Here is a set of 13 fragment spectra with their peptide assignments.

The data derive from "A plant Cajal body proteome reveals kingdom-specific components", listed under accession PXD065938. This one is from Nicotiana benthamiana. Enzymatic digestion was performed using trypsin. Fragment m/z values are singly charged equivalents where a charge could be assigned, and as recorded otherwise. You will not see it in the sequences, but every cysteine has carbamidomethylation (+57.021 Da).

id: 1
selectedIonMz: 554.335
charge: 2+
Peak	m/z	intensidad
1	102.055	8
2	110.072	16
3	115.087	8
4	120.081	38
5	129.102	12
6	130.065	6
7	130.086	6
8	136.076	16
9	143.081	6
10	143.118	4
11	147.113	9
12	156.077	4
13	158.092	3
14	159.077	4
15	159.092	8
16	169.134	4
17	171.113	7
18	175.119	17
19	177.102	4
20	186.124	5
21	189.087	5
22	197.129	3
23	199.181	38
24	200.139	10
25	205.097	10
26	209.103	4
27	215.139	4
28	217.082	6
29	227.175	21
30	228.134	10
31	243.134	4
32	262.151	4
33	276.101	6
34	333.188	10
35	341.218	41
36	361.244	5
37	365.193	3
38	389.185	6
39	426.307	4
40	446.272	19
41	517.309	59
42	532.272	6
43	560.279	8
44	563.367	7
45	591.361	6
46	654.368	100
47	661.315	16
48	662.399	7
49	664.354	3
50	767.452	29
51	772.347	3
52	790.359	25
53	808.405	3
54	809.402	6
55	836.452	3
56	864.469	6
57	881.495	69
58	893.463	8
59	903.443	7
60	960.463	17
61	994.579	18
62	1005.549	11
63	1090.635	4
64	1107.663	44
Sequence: LLNLHAIASR, probability 99%
Interpreted peaks: 110.072 imm. H, 158.092 y1-NH3, 159.077 AS internal, 175.119 y1, 199.181 a2, 200.139 LN-CO internal, 209.103 HA internal, 227.175 b2, 228.134 LN internal, 262.151 y2, 333.188 y3, 341.218 b3, 365.193 NLH internal, 446.272 y4, 517.309 y5, 563.367 a5, 591.361 b5, 654.368 y6, 662.399 b6, 767.452 y7, 864.469 y8-NH3, 881.495 y8, 994.579 y9, 1107.663 precursor

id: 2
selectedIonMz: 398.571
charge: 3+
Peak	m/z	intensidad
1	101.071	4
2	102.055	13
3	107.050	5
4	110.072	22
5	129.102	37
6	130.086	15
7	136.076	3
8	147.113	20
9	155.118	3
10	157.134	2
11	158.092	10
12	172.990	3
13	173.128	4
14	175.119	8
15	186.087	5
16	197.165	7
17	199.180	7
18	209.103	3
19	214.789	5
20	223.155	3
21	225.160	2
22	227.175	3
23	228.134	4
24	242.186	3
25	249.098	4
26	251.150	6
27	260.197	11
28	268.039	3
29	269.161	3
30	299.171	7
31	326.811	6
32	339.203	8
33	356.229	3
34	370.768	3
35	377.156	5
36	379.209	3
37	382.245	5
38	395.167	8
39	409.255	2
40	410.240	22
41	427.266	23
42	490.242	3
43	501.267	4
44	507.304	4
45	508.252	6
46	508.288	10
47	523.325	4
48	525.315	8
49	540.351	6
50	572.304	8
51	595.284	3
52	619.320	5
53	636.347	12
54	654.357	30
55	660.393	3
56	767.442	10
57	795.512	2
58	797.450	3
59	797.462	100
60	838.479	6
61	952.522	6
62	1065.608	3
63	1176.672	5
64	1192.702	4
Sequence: KINALEQHIK, probability 99%
Interpreted peaks: 101.071 imm. Q, 102.055 imm. E, 110.072 imm. H, 129.102 y1-H2O, 130.086 y1-NH3, 147.113 y1, 158.092 NA-CO internal, 186.087 NA internal, 223.155 HI-CO internal, 225.160 b2-NH3, 228.134 IN internal, 242.186 b2, 251.150 HI internal, 260.197 y2, 299.171 INA internal, 339.203 b3-NH3, 356.229 b3, 377.156 EQH-H2O internal, 379.209 QHI internal, 395.167 EQH internal, 409.255 b4-H2O, 410.240 b4-NH3, 427.266 b4, 507.304 y4-H2O, 508.252 LEQH internal, 508.288 y4-NH3, 523.325 b5-NH3, 525.315 y4, 540.351 b5, 636.347 y5-H2O, 654.357 y5, 767.442 y6, 797.450 b7, 838.479 y7, 952.522 y8, 1065.608 y9

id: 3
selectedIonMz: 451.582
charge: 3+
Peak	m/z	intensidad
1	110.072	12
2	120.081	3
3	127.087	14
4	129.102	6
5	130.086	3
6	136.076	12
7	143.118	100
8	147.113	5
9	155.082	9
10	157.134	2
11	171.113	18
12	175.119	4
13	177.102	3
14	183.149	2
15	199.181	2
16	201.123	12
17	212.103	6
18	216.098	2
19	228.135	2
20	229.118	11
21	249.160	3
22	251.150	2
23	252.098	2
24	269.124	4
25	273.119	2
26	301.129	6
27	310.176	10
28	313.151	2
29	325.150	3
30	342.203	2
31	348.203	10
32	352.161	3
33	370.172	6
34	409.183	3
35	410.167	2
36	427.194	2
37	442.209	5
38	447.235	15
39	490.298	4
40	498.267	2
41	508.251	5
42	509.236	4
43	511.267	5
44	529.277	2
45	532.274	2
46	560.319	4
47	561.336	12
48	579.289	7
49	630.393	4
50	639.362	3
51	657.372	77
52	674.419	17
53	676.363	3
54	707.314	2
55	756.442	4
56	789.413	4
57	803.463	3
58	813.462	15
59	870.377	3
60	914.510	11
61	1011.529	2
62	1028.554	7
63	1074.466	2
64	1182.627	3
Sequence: GIGPNTGVPLHYK, probability 99%
Interpreted peaks: 110.072 imm. H, 127.087 GP-CO internal, 129.102 y1-H2O, 130.086 y1-NH3, 136.076 imm. Y, 143.118 a2, 147.113 y1, 155.082 GP internal, 171.113 b2, 212.103 PN internal, 216.098 NT internal, 228.135 b3, 251.150 LH internal, 269.124 GPN internal, 273.119 NTG internal, 301.129 HY internal, 310.176 y2, 313.151 PNT internal, 348.203 PLH internal, 370.172 GPNT internal, 447.235 y3, 511.267 PLHY internal, 560.319 y4, 579.289 b7-H2O, 657.372 y5, 756.442 y6, 813.462 y7, 914.510 y8, 1011.529 y9-NH3, 1028.554 y9, 1182.627 y11

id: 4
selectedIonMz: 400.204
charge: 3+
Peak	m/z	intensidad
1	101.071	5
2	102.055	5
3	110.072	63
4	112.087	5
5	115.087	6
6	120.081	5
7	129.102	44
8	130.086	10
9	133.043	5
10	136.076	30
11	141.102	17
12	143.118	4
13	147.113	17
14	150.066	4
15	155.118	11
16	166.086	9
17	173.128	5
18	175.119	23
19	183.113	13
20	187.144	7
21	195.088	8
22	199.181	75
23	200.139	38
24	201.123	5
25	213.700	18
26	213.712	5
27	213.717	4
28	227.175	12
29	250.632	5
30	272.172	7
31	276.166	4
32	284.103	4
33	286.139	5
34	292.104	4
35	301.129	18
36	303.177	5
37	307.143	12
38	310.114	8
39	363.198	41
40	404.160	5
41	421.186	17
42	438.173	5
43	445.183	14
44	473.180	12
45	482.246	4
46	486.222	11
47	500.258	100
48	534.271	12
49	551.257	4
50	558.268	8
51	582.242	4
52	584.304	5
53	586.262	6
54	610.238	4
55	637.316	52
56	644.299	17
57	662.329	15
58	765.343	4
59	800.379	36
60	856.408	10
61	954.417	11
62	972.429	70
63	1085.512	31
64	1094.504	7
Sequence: LLGDYHHSTR, probability 99%
Interpreted peaks: 110.072 imm. H, 112.087 imm. R-NH3, 136.076 imm. Y, 175.119 y1, 199.181 a2, 227.175 b2, 250.632 y4++, 276.166 y2, 286.139 LGD internal, 301.129 YH internal, 363.198 y3, 473.180 GDYH internal, 482.246 y4-H2O, 500.258 y4, 637.316 y5, 800.379 y6, 954.417 y8-H2O, 972.429 y8, 1085.512 y9

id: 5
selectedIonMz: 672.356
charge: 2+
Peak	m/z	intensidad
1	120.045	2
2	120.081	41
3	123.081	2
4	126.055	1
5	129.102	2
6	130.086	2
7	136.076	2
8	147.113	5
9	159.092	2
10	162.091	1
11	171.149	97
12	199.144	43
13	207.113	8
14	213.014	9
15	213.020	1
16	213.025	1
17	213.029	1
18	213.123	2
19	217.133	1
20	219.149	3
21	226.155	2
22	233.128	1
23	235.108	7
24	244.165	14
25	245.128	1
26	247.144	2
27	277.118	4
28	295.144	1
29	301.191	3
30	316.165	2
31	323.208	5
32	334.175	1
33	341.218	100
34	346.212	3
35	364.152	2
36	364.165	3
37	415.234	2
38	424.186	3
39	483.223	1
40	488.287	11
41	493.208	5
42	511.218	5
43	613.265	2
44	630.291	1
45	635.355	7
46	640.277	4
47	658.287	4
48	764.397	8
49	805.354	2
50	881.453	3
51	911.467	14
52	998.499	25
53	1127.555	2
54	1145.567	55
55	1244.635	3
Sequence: VVFSFEFFPPK, probability 99%
Interpreted peaks: 120.081 imm. F, 129.102 y1-H2O, 130.086 y1-NH3, 147.113 y1, 171.149 a2, 199.144 b2, 207.113 FS-CO internal, 217.133 FP-CO internal, 219.149 VF-CO internal, 226.155 y2-H2O, 235.108 FS internal, 244.165 y2, 245.128 FP internal, 247.144 VF internal, 277.118 FE internal, 295.144 FF internal, 316.165 VFS-H2O internal, 323.208 y3-H2O, 334.175 VFS internal, 341.218 y3, 346.212 b3, 364.152 SFE internal, 415.234 b4-H2O, 424.186 FEF internal, 488.287 y4, 511.218 FSFE internal, 635.355 y5, 764.397 y6, 911.467 y7, 998.499 y8, 1127.555 y9-H2O, 1145.567 y9, 1244.635 y10

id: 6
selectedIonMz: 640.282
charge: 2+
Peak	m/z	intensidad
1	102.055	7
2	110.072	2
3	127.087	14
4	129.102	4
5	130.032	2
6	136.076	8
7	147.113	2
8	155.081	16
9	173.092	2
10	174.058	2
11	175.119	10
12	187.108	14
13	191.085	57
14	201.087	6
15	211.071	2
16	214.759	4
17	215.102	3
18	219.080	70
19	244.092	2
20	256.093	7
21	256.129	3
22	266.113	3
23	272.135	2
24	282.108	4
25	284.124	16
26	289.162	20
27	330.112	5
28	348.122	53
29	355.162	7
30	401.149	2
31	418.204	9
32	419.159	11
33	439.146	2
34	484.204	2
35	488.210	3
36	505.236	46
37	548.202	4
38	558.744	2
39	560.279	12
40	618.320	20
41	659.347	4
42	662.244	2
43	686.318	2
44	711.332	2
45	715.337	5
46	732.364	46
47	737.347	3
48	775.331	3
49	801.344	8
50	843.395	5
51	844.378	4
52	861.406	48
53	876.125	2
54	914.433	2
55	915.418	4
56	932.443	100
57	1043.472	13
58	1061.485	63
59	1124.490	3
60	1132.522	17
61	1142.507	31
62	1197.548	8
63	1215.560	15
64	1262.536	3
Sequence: M[Oxidation]AEAENLSENR, probability 99%
Interpreted peaks: 102.055 imm. E, 155.081 b2-CH4SO, 173.092 AE-CO internal, 175.119 y1, 191.085 a2, 201.087 AE internal, 219.080 b2, 244.092 EN internal, 272.135 y2-NH3, 284.124 b3-CH4SO, 289.162 y2, 330.112 b3-H2O, 348.122 b3, 355.162 b4-CH4SO, 401.149 b4-H2O, 418.204 y3, 419.159 b4, 484.204 b5-CH4SO, 488.210 y4-NH3, 505.236 y4, 548.202 b5, 618.320 y5, 662.244 b6, 711.332 b7-CH4SO, 715.337 y6-NH3, 732.364 y6, 775.331 b7, 843.395 y7-H2O, 844.378 y7-NH3, 861.406 y7, 914.433 y8-H2O, 915.418 y8-NH3, 932.443 y8, 1043.472 y9-H2O, 1061.485 y9, 1132.522 y10

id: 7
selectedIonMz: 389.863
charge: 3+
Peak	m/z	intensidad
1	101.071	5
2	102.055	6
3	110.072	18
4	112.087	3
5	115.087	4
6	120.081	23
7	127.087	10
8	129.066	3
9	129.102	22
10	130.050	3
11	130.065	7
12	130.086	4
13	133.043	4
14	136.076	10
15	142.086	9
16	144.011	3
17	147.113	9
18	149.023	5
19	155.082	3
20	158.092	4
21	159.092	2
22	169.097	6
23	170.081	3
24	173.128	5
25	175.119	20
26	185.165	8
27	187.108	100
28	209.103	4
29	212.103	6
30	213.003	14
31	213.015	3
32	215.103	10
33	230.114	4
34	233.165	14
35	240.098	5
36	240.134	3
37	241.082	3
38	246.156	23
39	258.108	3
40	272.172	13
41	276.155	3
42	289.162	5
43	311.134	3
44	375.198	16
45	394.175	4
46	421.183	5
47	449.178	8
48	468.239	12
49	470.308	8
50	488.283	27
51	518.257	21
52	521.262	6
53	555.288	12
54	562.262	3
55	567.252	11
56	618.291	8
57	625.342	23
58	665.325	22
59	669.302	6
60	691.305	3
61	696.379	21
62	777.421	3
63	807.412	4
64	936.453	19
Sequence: DVQEAHLEAR, probability 99%
Interpreted peaks: 101.071 imm. Q, 102.055 imm. E, 110.072 imm. H, 112.087 imm. R-NH3, 158.092 y1-NH3, 175.119 y1, 187.108 a2, 209.103 AH internal, 215.103 b2, 230.114 QE-CO internal, 240.098 QE-H2O internal, 246.156 y2, 258.108 QE internal, 375.198 y3, 468.239 y8-H2O++, 488.283 y4, 625.342 y5, 696.379 y6, 807.412 y7-H2O, 936.453 y8-NH3

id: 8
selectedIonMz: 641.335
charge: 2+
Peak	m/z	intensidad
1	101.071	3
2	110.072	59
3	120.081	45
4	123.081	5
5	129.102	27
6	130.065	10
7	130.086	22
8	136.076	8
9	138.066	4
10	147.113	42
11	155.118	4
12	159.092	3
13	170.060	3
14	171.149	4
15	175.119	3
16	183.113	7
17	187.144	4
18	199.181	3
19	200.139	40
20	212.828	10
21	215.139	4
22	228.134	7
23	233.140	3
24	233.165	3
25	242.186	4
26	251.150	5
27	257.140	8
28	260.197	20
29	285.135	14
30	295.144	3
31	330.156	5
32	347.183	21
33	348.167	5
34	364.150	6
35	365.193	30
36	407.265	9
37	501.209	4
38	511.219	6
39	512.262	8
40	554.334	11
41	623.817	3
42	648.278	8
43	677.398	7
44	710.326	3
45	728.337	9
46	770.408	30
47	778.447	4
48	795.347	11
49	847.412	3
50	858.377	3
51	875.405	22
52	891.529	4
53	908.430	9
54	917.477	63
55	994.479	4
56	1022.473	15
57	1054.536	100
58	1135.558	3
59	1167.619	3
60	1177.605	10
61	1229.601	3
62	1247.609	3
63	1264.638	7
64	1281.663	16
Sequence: NLHFSEFFLK, probability 99%
Interpreted peaks: 110.072 imm. H, 120.081 imm. F, 129.102 y1-H2O, 130.086 y1-NH3, 147.113 y1, 200.139 a2, 228.134 b2, 242.186 y2-H2O, 251.150 LH internal, 257.140 HF-CO internal, 260.197 y2, 285.135 HF internal, 295.144 FF internal, 347.183 b3-H2O, 348.167 b3-NH3, 364.150 FSE internal, 365.193 b3, 407.265 y3, 501.209 HFSE internal, 511.219 FSEF internal, 512.262 b4, 554.334 y4, 710.326 b6-H2O, 728.337 b6, 770.408 y6, 847.412 a7, 858.377 b7-NH3, 875.405 b7, 917.477 y7, 994.479 a8, 1022.473 b8, 1054.536 y8, 1135.558 b9, 1167.619 y9, 1281.663 precursor

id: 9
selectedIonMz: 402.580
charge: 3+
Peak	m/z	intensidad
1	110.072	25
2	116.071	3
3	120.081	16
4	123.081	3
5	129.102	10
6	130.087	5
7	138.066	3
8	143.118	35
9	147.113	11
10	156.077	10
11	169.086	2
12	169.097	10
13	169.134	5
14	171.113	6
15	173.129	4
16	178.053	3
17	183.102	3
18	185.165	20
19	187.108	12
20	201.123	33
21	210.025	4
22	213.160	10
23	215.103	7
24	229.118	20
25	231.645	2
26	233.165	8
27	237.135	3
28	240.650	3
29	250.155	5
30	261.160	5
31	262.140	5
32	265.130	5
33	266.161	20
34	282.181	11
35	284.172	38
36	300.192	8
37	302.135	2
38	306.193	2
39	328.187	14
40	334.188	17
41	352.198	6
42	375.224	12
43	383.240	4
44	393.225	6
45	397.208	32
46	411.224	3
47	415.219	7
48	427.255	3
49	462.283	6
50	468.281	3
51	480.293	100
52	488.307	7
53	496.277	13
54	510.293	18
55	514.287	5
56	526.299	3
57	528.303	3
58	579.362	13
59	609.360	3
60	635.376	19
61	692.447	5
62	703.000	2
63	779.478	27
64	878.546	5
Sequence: VDIVSLVPVHK, probability 99%
Interpreted peaks: 110.072 imm. H, 129.102 y1-H2O, 130.087 y1-NH3, 147.113 y1, 173.129 SL-CO internal, 185.165 IV-CO internal, 187.108 a2, 201.123 SL internal, 213.160 IV internal, 215.103 b2, 229.118 DI internal, 237.135 VH internal, 240.650 y4++, 266.161 y2-H2O, 284.172 y2, 300.192 a3, 328.187 b3, 334.188 PVH internal, 383.240 y3, 415.219 DIVS internal, 427.255 b4, 462.283 y4-H2O, 480.293 y4, 496.277 b5-H2O, 514.287 b5, 579.362 y5, 609.360 b6-H2O, 692.447 y6, 779.478 y7, 878.546 y8

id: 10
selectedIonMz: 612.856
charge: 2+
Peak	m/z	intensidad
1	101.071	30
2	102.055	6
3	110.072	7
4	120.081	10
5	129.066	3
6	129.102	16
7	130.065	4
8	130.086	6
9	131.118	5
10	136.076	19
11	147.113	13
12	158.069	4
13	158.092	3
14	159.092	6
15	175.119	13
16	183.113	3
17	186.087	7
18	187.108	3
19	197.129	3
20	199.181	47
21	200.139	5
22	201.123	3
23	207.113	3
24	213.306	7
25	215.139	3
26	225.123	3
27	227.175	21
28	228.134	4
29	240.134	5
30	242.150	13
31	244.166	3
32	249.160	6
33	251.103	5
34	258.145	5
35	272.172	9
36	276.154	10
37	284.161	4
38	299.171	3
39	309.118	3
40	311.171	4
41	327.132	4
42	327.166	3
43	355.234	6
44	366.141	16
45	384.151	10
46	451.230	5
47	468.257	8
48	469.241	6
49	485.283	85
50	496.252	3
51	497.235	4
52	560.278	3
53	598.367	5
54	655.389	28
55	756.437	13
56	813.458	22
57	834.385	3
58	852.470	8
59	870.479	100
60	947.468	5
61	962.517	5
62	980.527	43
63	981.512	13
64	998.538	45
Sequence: ILQGGTGIPNVR, probability 99%
Interpreted peaks: 101.071 imm. Q, 158.092 y1-NH3, 175.119 y1, 186.087 QG internal, 199.181 a2, 227.175 b2, 242.150 LQ internal, 299.171 LQG internal, 311.171 PNV internal, 355.234 b3, 468.257 y4-NH3, 485.283 y4, 598.367 y5, 655.389 y6, 756.437 y7, 813.458 y8, 852.470 y9-H2O, 870.479 y9, 980.527 y10-H2O, 981.512 y10-NH3, 998.538 y10

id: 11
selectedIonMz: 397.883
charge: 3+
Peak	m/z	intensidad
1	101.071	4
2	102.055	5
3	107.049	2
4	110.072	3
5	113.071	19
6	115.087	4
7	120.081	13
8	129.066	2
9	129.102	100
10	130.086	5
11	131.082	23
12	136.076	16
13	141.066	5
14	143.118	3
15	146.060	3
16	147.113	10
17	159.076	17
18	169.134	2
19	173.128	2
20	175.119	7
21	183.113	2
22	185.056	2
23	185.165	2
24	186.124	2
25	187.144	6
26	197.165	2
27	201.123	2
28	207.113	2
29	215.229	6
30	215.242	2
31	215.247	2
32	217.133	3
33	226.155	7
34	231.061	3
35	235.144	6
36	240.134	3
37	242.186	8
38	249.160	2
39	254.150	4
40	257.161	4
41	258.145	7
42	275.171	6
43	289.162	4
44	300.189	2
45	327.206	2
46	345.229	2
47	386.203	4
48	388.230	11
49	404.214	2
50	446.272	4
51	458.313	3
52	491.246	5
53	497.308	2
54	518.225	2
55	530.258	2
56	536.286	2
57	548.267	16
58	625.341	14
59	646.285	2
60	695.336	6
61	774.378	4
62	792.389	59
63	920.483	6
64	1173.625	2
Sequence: GTLKPFGSEQK, probability 99%
Interpreted peaks: 101.071 imm. Q, 102.055 imm. E, 120.081 imm. F, 129.102 y1-H2O, 130.086 y1-NH3, 131.082 a2, 141.066 b2-H2O, 147.113 y1, 159.076 b2, 226.155 KP internal, 242.186 LK internal, 249.160 b5++, 254.150 b3-H2O, 257.161 y2-H2O, 258.145 y2-NH3, 275.171 y2, 386.203 y3-H2O, 404.214 y3, 491.246 y4, 497.308 b5, 518.225 PFGSE internal, 530.258 y5-H2O, 548.267 y5, 646.285 PFGSEQ internal, 695.336 y6, 774.378 y7-H2O, 792.389 y7, 920.483 y8

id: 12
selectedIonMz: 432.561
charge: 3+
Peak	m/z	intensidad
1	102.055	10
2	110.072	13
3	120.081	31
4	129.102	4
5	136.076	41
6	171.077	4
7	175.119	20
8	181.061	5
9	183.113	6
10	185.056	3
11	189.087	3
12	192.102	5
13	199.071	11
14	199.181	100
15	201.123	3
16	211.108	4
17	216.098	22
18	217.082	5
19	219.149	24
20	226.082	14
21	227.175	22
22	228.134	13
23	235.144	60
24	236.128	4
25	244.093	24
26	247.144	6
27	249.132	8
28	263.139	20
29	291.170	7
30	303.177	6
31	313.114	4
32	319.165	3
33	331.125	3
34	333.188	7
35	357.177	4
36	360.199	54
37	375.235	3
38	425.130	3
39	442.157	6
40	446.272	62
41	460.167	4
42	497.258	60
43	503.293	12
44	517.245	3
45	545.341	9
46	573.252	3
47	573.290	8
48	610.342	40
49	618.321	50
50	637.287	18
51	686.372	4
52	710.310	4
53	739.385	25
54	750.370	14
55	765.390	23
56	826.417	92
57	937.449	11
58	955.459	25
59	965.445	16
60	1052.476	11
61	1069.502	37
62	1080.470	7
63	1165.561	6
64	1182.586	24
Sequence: ILNESELHGQR, probability 99%
Interpreted peaks: 102.055 imm. E, 110.072 imm. H, 175.119 y1, 189.087 ES-CO internal, 199.071 ES-H2O internal, 199.181 a2, 216.098 NE-CO internal, 217.082 ES internal, 226.082 NE-H2O internal, 227.175 b2, 228.134 LN internal, 244.093 NE internal, 249.132 y4++, 303.177 y2, 313.114 NES-H2O internal, 331.125 NES internal, 357.177 LNE internal, 360.199 y3, 460.167 NESE internal, 497.258 y4, 610.342 y5, 739.385 y6, 826.417 y7, 937.449 y8-H2O, 955.459 y8, 1052.476 y9-NH3, 1069.502 y9, 1165.561 y10-NH3, 1182.586 y10

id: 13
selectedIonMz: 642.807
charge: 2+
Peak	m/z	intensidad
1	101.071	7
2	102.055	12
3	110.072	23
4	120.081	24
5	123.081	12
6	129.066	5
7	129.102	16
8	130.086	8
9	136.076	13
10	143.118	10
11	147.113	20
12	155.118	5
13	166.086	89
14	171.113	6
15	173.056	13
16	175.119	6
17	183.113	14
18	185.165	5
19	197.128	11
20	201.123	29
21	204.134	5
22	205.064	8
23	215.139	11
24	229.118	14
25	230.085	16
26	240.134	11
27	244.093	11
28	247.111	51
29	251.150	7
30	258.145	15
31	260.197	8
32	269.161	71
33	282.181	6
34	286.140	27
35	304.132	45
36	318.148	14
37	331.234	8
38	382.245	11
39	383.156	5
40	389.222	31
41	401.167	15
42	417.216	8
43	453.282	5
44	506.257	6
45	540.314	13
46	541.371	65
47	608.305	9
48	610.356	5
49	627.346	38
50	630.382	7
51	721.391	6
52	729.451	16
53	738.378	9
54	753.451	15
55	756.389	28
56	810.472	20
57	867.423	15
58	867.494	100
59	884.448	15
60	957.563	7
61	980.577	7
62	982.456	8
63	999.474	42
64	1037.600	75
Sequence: DGLDQESSAIHL, probability 99%
Interpreted peaks: 101.071 imm. Q, 102.055 imm. E, 110.072 imm. H, 173.056 b2, 251.150 y2-H2O, 258.145 a3, 269.161 y2, 286.140 b3, 382.245 y3, 383.156 b4-H2O, 401.167 b4, 453.282 y4, 540.314 y5, 627.346 y6, 738.378 y7-H2O, 756.389 y7, 867.423 y8-NH3, 884.448 y8, 982.456 y9-NH3, 999.474 y9